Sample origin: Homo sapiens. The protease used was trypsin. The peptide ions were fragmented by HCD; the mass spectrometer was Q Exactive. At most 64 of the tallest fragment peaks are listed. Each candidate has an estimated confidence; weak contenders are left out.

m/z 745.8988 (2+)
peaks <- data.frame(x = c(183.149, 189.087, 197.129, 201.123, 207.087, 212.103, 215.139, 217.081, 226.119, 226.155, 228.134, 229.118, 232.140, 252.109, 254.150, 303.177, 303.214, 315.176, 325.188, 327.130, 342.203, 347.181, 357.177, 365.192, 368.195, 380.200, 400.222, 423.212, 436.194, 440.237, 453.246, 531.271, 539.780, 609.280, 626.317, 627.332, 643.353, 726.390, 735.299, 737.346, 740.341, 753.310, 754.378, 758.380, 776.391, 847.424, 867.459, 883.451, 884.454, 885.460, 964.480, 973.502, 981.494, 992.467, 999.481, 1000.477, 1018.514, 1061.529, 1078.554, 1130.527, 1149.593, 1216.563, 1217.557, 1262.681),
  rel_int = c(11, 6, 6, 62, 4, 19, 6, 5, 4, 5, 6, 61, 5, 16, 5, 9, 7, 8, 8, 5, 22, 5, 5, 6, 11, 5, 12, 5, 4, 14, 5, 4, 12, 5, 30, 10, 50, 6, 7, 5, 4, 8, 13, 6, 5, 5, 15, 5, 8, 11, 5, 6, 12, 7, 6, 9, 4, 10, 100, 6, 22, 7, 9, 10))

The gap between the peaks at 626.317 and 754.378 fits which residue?
The distance between the peaks is 128.061, which fits the residue mass of glutamine (Q), 128.059.

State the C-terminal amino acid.
R, arginine.

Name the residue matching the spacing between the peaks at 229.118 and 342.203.
The match is leucine or isoleucine (L/I): gap 113.085, residue mass 113.084.

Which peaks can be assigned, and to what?
232.140 y2+ +GR, 303.177 y3+ +A, 440.237 y4+ +H, 626.317 y5+ +W, 754.378 y6+ +Q, 867.459 y7+ +L, 981.494 y8+ +N, 1078.554 y9+ +P, 539.780 y9++, 1149.593 y10+ +A, 1262.681 y11+ +L, 229.118 b2+ +DI, 342.203 b3+ +L, 423.212 y4-NH3+, 737.346 y6-NH3+, 964.480 y8-NH3+, 1061.529 y9-NH3+, 531.271 y9-NH3++, 201.123 a2+, 212.103 int(PN), 228.134 int(NL), 325.188 int(PNL), 453.246 int(PNLQ)

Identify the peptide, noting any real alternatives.
#1 DILAPNLQWHAGR (prob. 99%)

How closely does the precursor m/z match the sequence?
Since the calculated m/z is 745.8968, the error works out to +2.7 ppm.

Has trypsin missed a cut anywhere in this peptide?
Count: 0.

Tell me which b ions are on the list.
b2 and b3.